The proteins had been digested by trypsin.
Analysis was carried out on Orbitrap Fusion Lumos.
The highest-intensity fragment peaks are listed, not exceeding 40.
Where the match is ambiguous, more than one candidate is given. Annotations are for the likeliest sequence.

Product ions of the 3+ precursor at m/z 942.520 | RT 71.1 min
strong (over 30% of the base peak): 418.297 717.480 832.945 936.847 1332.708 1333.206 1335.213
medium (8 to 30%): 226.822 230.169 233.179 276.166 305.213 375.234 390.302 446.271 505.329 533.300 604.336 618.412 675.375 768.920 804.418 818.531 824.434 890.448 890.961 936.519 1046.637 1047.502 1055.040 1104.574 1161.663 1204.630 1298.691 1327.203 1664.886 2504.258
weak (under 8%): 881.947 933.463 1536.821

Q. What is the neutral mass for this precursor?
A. From (m/z − 1.00728) × 3 we get 2824.538 Da.

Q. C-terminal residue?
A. Arginine (R)

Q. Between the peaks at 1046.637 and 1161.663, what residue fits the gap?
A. The two peaks differ by 115.026; this matches aspartate (D), residue mass 115.027.

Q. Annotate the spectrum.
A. b1 at 418.297 | y13^2 at 832.945 | prec-NH3^3 at 936.847 | b4 at 717.480 | b8 at 1161.663 | b3 at 618.412 | b2 at 505.329 | b7 at 1046.637 | y7 at 675.375 | a1 at 390.302 | whole tag at 305.213 | y20^2 at 1204.630 | y10 at 1047.502 | prec-H2O^3 at 936.519 | y8 at 804.418 | y17^2 at 1055.040 | y13-NH3^2 at 824.434 | y5 at 533.300 | b5 at 818.531 | y6 at 604.336 | y12^2 at 768.920 | y18^2 at 1104.574 | y2 at 276.166 | y13 at 1664.886 | y4 at 446.271 | y3 at 375.234 | y9 at 933.463 | y14-NH3^2 at 881.947 | y12 at 1536.821

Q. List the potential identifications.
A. [TMTpro]-ISLVTLDDQGK[TMTpro]NEEAASAVTR
Certainty: very strong, 99%
Not ruled out: none close

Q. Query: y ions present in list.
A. y2, y3, y4, y5, y6, y7, y8, y9, y10, y12, y13, y17, y18 and y20.

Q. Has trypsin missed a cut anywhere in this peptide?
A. Total missed: 1 (after K11).